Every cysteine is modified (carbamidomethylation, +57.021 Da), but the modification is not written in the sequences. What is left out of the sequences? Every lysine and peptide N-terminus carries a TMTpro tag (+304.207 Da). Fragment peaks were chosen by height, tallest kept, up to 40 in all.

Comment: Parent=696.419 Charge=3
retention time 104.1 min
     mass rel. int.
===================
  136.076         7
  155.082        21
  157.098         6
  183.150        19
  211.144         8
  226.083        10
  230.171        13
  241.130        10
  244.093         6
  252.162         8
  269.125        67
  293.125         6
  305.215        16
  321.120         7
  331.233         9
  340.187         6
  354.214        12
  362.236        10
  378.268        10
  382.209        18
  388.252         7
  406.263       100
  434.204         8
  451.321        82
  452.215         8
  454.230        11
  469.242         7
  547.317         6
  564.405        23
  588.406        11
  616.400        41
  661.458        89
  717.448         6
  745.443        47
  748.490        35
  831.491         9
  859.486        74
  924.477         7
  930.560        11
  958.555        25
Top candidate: TPLENVPGNLSPIK
Estimated probability: 99%
Could also be: -
Modifications: only the fixed ones | Elemental formula: C82[13C]14H161N19[15N]4O27 | Explained intensity: 87% | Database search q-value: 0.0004 | Protein match: Neurobeachin (Nbea, A0A8I6AP41) | Neutral mass: 2086.235 Da | Residues the ladder does not order: P2-L3, P7-L10
Fragment annotation: y1 (451.321) | y2 (564.405) | y3 (661.458) | y3^2+ (331.233) | y4 (748.490) | b1 (406.263) | b3 (616.400) | b4 (745.443) | b5 (859.486) | b6 (958.555) | a1 (378.268) | a3 (588.406) | a4 (717.448) | a5 (831.491) | a6 (930.560) | internal-PG (155.082) | internal-PL-CO (183.150) | internal-PL (211.144) | internal-EN-H2O (226.083) | internal-EN (244.093) | internal-PGN (269.125) | internal-PLE (340.187) | internal-PGNL (382.209) | internal-PLEN (454.230) | internal-PGNLS (469.242) | whole tag (305.215)

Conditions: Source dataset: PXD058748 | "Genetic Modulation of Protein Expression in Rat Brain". The sample was taken from Rattus norvegicus. Sample details: material: whole brain. Protease: trypsin. Mass spectrometer Orbitrap Fusion, fragmentation HCD.